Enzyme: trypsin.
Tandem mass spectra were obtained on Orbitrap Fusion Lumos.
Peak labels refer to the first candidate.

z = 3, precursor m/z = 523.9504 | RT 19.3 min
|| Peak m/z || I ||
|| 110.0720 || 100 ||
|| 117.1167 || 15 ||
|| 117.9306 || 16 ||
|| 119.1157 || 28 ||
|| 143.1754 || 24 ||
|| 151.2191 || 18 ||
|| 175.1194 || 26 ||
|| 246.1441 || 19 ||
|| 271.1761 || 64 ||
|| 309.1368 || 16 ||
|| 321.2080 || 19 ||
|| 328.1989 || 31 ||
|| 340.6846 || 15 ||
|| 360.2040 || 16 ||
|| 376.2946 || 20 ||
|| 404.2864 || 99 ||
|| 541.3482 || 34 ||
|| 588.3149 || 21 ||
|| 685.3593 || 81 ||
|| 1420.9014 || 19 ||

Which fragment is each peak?
mz,ion
110.07,imm. H
175.12,y1
271.18,b2++
328.20,b3++
360.20,y3
376.29,a1
404.29,b1
541.35,b2
588.31,y5
685.36,y6

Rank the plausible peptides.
{"[TMTpro]-VHNTEPVENAR": "99%"}

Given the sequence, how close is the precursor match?
A theoretical m/z of 523.9483 puts the error at +4.0 ppm.